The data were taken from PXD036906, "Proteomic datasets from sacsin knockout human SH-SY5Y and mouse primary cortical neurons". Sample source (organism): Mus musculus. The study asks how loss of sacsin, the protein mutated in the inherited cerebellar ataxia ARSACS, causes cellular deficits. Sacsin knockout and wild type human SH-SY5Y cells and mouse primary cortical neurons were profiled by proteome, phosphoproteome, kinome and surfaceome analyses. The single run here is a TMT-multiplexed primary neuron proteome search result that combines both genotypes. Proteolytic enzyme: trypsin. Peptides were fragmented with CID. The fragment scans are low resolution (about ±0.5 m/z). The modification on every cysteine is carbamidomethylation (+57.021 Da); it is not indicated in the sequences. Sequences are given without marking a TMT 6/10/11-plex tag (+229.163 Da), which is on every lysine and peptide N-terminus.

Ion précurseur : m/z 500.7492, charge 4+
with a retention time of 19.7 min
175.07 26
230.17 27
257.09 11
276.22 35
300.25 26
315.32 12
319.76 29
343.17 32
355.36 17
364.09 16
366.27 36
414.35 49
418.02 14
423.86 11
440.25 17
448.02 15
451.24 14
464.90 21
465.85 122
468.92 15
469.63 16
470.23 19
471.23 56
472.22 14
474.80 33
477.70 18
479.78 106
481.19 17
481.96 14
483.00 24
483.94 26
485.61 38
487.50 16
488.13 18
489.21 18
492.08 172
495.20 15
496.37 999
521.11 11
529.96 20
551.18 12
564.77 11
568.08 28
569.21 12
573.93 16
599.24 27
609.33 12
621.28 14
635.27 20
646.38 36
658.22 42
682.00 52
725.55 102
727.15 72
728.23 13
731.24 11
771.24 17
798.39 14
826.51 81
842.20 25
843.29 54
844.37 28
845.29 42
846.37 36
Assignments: y1 at 175.07, b4 2+ at 319.76, b1 at 343.17, y5 2+ at 366.27, b2 at 414.35, precursor-H2O 4+ at 496.37, y9 2+ at 646.38, y10 2+ at 682.00, y11 2+ at 725.55
Best hit: LAHSAEMYHYQHQR [near certain]
Modified residues: only the fixed ones
Formula: C85[13C]4H131N26[15N]O24S
Mass error: -0.4 ppm
Cleavages seen: 7 of 13
Species: Mus musculus
Measured neutral mass: 1998.968 Da